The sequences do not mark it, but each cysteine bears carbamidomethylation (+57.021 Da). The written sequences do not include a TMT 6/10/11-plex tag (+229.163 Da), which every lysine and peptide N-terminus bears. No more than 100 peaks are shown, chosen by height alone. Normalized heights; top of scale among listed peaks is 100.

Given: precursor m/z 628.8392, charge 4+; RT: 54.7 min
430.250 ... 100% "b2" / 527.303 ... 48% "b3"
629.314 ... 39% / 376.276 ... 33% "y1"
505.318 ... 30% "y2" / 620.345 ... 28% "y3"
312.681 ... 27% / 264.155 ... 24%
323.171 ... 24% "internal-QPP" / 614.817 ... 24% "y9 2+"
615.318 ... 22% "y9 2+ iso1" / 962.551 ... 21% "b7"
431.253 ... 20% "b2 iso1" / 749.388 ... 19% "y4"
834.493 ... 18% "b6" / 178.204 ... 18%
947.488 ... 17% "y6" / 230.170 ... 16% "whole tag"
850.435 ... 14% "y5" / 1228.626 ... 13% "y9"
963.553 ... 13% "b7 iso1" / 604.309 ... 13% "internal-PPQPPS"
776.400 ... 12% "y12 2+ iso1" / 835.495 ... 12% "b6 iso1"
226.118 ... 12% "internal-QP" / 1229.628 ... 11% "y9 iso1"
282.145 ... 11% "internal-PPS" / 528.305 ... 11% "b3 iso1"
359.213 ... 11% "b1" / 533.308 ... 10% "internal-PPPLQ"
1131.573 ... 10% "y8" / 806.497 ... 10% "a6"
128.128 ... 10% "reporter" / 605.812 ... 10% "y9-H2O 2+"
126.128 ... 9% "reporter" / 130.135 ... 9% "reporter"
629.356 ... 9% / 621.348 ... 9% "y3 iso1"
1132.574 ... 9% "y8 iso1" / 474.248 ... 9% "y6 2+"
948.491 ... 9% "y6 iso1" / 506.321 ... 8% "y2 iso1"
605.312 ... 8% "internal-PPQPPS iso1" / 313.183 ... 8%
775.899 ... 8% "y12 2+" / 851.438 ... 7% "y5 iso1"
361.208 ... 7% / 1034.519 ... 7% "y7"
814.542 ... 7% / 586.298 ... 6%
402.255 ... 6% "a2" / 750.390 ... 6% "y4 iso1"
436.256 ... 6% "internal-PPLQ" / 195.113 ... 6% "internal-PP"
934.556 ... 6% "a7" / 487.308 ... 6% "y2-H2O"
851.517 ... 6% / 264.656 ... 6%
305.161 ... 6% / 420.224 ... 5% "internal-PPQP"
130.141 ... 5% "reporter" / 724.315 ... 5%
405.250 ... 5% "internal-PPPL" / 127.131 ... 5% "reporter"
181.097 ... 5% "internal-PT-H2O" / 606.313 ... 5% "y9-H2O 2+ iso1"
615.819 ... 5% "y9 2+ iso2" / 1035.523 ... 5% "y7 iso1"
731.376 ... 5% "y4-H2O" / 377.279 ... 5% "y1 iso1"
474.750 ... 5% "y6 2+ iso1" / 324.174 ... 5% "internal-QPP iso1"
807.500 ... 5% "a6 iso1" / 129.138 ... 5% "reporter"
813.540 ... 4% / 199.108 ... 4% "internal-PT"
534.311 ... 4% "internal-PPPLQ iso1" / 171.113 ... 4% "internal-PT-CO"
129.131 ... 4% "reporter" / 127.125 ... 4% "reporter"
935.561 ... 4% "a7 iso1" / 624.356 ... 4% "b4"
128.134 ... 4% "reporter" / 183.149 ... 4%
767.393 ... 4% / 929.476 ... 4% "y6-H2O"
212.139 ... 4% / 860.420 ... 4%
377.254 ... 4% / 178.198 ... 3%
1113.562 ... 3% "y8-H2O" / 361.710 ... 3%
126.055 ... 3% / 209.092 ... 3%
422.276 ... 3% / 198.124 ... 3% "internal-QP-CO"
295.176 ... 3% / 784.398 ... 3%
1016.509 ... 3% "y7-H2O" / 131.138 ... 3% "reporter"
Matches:
#1 EAPPPLQPPQPPSPTEDEK (very strong)
Modified residues: only the fixed ones | Elemental formula: C107[13C]8H180N24[15N]2O36 | Calculated monoisotopic mass: 2511.3263 Da | Precursor error: +0.6 ppm | Share of listed intensity explained: 80% | Backbone bonds with an ion: 15 of 18 | Protein: Glucosidase 2 subunit beta (Prkcsh, O08795) | Position in protein: 330-348 | Protein's organism: Mus musculus | Observed mass: 2511.328 Da | Stretches of unproven order: P5-L6, P8-Q10

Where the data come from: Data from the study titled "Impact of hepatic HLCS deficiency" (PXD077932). Origin (species): Mus musculus. The sample: run type: fraction series; material: liver; genotype: Hlcs floxed; time: 24 h fasted; tmt mix: eGFP-injected control and iCre-injected Hlcs liver knockout; fraction: 18. Proteolysis: trypsin. MS/MS on Orbitrap Fusion Lumos, fragmentation by HCD.